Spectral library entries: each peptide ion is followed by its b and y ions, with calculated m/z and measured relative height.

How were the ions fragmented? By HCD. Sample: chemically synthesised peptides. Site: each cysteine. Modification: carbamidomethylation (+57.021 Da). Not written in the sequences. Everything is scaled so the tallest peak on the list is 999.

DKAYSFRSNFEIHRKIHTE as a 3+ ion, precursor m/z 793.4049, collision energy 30
148.060	132 [y1];
244.129	358 [b2];
249.108	528 [y2];
315.166	302 [b3];
386.167	452 [y3];
460.757	113 [y7^2+];
478.230	57 [b4];
499.251	38 [y4];
517.299	207 [y8^2+];
608.791	38 [b10^2+];
627.346	94 [y5];
655.354	38 [y10^2+];
673.312	132 [b11^2+];
712.376	132 [y11^2+];
729.854	57 [b12^2+];
755.892	57 [y12^2+];
783.447	113 [y6];
798.384	57 [b13^2+];
833.942	38 [y13^2+];
868.431	75 [b7];
876.434	113 [b14^2+];
907.476	75 [y14^2+];
920.506	170 [y7];
940.482	283 [b15^2+];
950.992	377 [y15^2+];
997.024	283 [b16^2+];
1032.524	584 [y16^2+];
1065.553	377 [b17^2+];
1068.043	999 [y17^2+];
1162.633	38 [y9];
1345.617	57 [b11]

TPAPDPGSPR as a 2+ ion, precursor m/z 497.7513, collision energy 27
199.108	380 [b2];
257.143	40 [y5^2+];
270.145	519 [b3];
272.172	20 [y2];
314.656	20 [y6^2+];
363.182	450 [y7^2+];
367.198	10 [b4];
398.701	350 [y8^2+];
416.225	20 [y4];
447.227	400 [y9^2+];
482.225	190 [b5];
513.278	999 [y5];
628.305	70 [y6];
725.358	709 [y7];
796.395	250 [y8];
893.448	20 [y9]

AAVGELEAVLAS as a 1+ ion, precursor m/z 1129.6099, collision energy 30
242.150	120 [b3];
299.171	50 [b4];
428.214	310 [b5];
541.298	300 [b6];
670.341	609 [b7];
741.378	999 [b8];
840.446	340 [b9];
953.530	70 [b10]

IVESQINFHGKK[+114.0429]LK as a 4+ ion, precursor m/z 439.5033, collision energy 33
147.113	350 [y1];
213.160	470 [b2];
260.197	150 [y2];
342.202	180 [b3];
412.759	549 [y6^2+];
429.234	90 [b4];
486.293	330 [y7^2+];
502.335	190 [y3];
543.314	999 [y8^2+];
557.293	110 [b5];
599.856	569 [y9^2+];
630.430	110 [y4];
663.886	110 [y10^2+];
687.451	599 [y5];
707.402	360 [y11^2+];
771.923	80 [y12^2+];
824.510	380 [y6];
971.578	110 [y7];
1085.621	70 [y8]

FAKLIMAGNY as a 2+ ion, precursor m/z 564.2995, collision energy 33
182.081	999 [y1];
219.113	250 [b2];
296.124	380 [y2];
347.208	250 [b3];
352.712	70 [b6^2+];
353.146	110 [y3];
424.183	110 [y4];
460.292	869 [b4];
555.223	90 [y5];
573.376	789 [b5];
704.416	519 [b6];
775.453	370 [b7];
832.475	380 [b8];
909.486	180 [y8];
946.518	180 [b9];
980.523	60 [y9]